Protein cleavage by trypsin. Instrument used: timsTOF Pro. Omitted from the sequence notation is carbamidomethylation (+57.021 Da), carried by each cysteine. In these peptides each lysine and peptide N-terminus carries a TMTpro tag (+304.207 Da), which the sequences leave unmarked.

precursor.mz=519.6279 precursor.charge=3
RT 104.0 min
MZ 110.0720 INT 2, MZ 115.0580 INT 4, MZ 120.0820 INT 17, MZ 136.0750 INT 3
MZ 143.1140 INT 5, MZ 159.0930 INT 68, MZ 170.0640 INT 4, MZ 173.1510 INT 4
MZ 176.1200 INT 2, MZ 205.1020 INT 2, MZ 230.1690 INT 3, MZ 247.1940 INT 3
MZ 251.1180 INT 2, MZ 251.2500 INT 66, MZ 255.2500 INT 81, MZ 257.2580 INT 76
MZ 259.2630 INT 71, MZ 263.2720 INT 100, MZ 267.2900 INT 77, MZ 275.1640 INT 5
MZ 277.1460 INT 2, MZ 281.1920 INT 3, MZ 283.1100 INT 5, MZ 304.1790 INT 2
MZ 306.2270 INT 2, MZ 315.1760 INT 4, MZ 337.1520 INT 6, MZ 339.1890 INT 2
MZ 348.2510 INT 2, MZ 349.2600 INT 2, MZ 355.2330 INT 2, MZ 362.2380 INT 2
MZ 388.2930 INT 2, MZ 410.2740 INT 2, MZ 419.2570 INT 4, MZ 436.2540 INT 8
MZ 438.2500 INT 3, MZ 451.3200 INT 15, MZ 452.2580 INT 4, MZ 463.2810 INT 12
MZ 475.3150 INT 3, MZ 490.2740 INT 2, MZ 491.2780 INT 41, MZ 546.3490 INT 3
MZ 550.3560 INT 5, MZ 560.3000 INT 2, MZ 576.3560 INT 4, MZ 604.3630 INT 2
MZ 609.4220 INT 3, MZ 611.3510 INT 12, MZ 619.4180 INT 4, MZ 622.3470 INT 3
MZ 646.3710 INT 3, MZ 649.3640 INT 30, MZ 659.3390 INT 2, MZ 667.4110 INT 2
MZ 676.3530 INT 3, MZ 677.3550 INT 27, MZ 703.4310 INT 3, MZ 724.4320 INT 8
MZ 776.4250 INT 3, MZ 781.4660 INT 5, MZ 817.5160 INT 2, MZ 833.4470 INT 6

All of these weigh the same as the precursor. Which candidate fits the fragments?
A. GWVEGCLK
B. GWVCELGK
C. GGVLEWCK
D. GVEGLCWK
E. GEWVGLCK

E
b and y ions matched to peaks: 6 for A, 2 for B, 4 for C, 2 for D and 8 for E.

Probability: 99%
Ions assigned:
451.3200: y1
611.3510: y2
724.4320: y3
362.2380: b1
491.2780: b2
677.3550: b3
776.4250: b4
833.4470: b5
463.2810: a2
649.3640: a3
159.0930: imm(W)